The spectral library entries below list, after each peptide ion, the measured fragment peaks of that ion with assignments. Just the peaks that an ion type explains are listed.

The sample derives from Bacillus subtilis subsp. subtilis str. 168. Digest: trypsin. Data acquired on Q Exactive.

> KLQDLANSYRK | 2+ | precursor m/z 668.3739
Ion at 129.102, int. 86 = y1-H2O
Ion at 130.087, int. 4 = y1-NH3
Ion at 136.077, int. 8 = imm(Y)
Ion at 147.113, int. 10 = y1
Ion at 242.187, int. 10 = b2
Ion at 485.270, int. 4 = b4
Ion at 547.780, int. 4 = y9++
Ion at 598.356, int. 4 = b5
Ion at 659.859, int. 5 = precursor-NH3++
Ion at 738.393, int. 19 = y6
Ion at 851.473, int. 20 = y7
Ion at 966.493, int. 19 = y8
Ion at 1094.563, int. 27 = y9
Ion at 1207.647, int. 24 = y10
Ion at 1335.737, int. 100 = precursor
Confidence in the match: 99%

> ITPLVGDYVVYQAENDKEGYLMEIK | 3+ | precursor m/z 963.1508
Ion at 129.103, int. 21 = y1-H2O
Ion at 130.087, int. 10 = y1-NH3
Ion at 136.076, int. 56 = imm(Y)
Ion at 147.113, int. 41 = y1
Ion at 187.144, int. 90 = a2
Ion at 215.140, int. 58 = b2
Ion at 242.186, int. 9 = y2-H2O
Ion at 260.197, int. 48 = y2
Ion at 272.124, int. 10 = internal-VGD
Ion at 294.183, int. 19 = b3-H2O
Ion at 310.213, int. 100 = internal-PLV
Ion at 312.192, int. 19 = b3
Ion at 336.119, int. 19 = internal-GDY
Ion at 371.231, int. 14 = y3-H2O
Ion at 389.240, int. 19 = y3
Ion at 425.274, int. 13 = b4
Ion at 435.188, int. 42 = internal-VGDY
Ion at 482.263, int. 19 = internal-PLVGD
Ion at 520.285, int. 14 = y4
Ion at 633.357, int. 10 = y5
Ion at 645.322, int. 14 = internal-PLVGDY
Ion at 853.446, int. 14 = y7
Ion at 915.935, int. 12 = y15++
Ion at 965.471, int. 10 = y16++
Ion at 982.482, int. 19 = y8
Ion at 1110.592, int. 18 = y9
Ion at 1339.656, int. 13 = y11
Ion at 1468.709, int. 12 = y12
Ion at 1539.731, int. 32 = y13
Ion at 1830.835, int. 16 = y15
Ion at 2364.091, int. 52 = y20
Ion at 2463.175, int. 43 = y21
Confidence in the match: 99%

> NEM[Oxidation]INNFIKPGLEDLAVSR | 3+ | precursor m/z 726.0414
Ion at 102.056, int. 13 = imm(E)
Ion at 120.081, int. 23 = imm(F)
Ion at 155.082, int. 4 = internal-PG
Ion at 175.119, int. 19 = y1
Ion at 216.099, int. 14 = a2
Ion at 226.083, int. 8 = b2-H2O
Ion at 227.065, int. 3 = b2-NH3
Ion at 229.094, int. 7 = internal-NN
Ion at 233.131, int. 3 = internal-M[Oxidation]I-CO
Ion at 242.187, int. 4 = internal-IK
Ion at 244.093, int. 23 = b2
Ion at 245.076, int. 2 = internal-ED
Ion at 261.125, int. 3 = internal-M[Oxidation]I
Ion at 262.118, int. 4 = internal-NF
Ion at 327.133, int. 3 = b3-CH4SO
Ion at 376.162, int. 10 = internal-NNF
Ion at 391.127, int. 13 = b3
Ion at 432.259, int. 5 = y4
Ion at 489.246, int. 3 = internal-INNF
Ion at 545.342, int. 7 = y5
Ion at 592.835, int. 4 = y11++
Ion at 660.363, int. 5 = y6
Ion at 789.398, int. 5 = y7
Ion at 959.512, int. 9 = y9
Ion at 1056.570, int. 100 = y10
Ion at 1184.656, int. 11 = y11
Confidence in the match: 99%

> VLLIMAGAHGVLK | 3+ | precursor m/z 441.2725
Ion at 104.053, int. 14 = imm(M)
Ion at 129.103, int. 23 = y1-H2O
Ion at 130.087, int. 21 = y1-NH3
Ion at 147.113, int. 22 = y1
Ion at 185.165, int. 100 = a2
Ion at 199.181, int. 91 = internal-LL-CO
Ion at 213.159, int. 41 = b2
Ion at 217.136, int. 28 = internal-IM-CO
Ion at 227.176, int. 35 = internal-LL
Ion at 245.132, int. 6 = internal-IM
Ion at 260.197, int. 7 = y2
Ion at 681.403, int. 17 = y7
Ion at 752.447, int. 20 = y8
Ion at 883.481, int. 37 = y9
Confidence in the match: 99%

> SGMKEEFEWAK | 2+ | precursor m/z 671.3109
Ion at 104.053, int. 22 = imm(M)
Ion at 120.081, int. 8 = imm(F)
Ion at 129.102, int. 100 = y1-H2O
Ion at 130.087, int. 17 = y1-NH3
Ion at 145.061, int. 2 = b2
Ion at 147.113, int. 35 = y1
Ion at 159.092, int. 30 = imm(W)
Ion at 200.139, int. 15 = y2-H2O
Ion at 201.124, int. 3 = y2-NH3
Ion at 218.150, int. 25 = y2
Ion at 404.231, int. 15 = y3
Ion at 515.231, int. 4 = b5-H2O
Ion at 680.331, int. 6 = y5
Ion at 809.378, int. 6 = y6
Ion at 920.400, int. 6 = b8-H2O
Ion at 938.412, int. 32 = y7
Ion at 1066.526, int. 9 = y8
Confidence in the match: 99%